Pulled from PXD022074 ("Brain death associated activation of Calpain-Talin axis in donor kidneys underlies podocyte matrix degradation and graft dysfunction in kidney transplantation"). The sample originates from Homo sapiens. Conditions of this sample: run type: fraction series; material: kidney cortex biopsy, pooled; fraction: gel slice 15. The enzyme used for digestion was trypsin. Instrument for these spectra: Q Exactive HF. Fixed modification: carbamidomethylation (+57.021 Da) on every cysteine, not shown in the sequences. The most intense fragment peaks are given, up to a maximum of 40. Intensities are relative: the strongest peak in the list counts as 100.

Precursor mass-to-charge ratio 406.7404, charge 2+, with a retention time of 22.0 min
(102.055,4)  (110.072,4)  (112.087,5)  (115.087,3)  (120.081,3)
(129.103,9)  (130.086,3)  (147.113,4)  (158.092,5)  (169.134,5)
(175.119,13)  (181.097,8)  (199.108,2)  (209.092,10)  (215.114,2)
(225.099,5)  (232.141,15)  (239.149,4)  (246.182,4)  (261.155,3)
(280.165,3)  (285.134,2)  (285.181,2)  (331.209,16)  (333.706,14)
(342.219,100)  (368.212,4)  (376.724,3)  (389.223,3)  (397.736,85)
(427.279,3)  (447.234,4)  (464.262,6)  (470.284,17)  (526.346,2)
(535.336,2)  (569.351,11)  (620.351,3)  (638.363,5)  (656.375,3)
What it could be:
1. EPVRVGR, firm
Modified residues: none; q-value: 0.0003; Taxon: Homo sapiens; Precursor neutral mass: 811.466 Da; Order not fixed by the main ion series: P2-R4
Annotation: 102.055 -> a1, 112.087 -> R-NH3 immonium, 158.092 -> y1-NH3, 175.119 -> y1, 199.108 -> a2, 209.092 -> b2-H2O, 215.114 -> y2-NH3, 232.141 -> y2, 285.181 -> y5-NH3^2, 331.209 -> y3, 333.706 -> y6-NH3^2, 342.219 -> y6^2, 397.736 -> p-H2O^2, 464.262 -> b4-H2O, 470.284 -> y4-NH3, 569.351 -> y5-NH3, 620.351 -> b6-H2O, 638.363 -> b6